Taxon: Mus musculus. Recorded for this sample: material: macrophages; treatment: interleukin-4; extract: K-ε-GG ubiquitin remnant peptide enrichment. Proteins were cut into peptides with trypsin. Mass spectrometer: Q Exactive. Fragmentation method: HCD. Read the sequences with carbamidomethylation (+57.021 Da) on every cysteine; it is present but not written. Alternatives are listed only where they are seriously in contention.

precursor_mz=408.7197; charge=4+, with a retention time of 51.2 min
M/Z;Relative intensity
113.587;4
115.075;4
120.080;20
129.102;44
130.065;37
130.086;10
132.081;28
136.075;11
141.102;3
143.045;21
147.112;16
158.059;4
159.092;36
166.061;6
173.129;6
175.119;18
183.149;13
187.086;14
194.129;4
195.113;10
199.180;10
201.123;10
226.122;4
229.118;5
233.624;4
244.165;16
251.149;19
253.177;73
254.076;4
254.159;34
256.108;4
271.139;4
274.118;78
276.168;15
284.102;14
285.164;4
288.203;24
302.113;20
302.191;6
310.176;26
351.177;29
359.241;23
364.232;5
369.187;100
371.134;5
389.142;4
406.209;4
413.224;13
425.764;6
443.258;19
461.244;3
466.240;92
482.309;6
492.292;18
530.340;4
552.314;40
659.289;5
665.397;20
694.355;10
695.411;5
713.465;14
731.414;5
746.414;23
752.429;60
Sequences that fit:
- RPDPIDWSLK(gg)YK | 99%
Formula: C75H114N20O21 | Calculated monoisotopic mass: 1630.8467 Da | Mass error: +1.8 ppm | Backbone bonds with an ion: 9 of 11 | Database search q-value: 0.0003 | From protein: Glycine amidinotransferase, mitochondrial (Gatm, Q9D964) | Residues: 143-154 | Species: Mus musculus | Precursor neutral mass: 1630.850 Da | Residues the ladder does not order: R1-P2, I5-D6
Ions assigned: {"b3": 369.187, "b4": 466.240, "int WS": 274.118, "y5": 752.429, "y1-H2O": 129.102, "y3": 552.314, "imm(W)": 159.092, "b2": 254.159, "b3-H2O": 351.177, "y2": 310.176, "y4": 665.397, "int DW": 302.113, "int SLK(gg)": 443.258, "y1": 147.112, "imm(Y)": 136.075, "y1-NH3": 130.086, "int SL": 201.123, "b6": 694.355, "int SL-CO": 173.129, "int ID": 229.118, "int K(gg)Y": 406.209, "b4^2": 233.624, "int WS-H2O": 256.108, "y6-NH3^2": 461.244}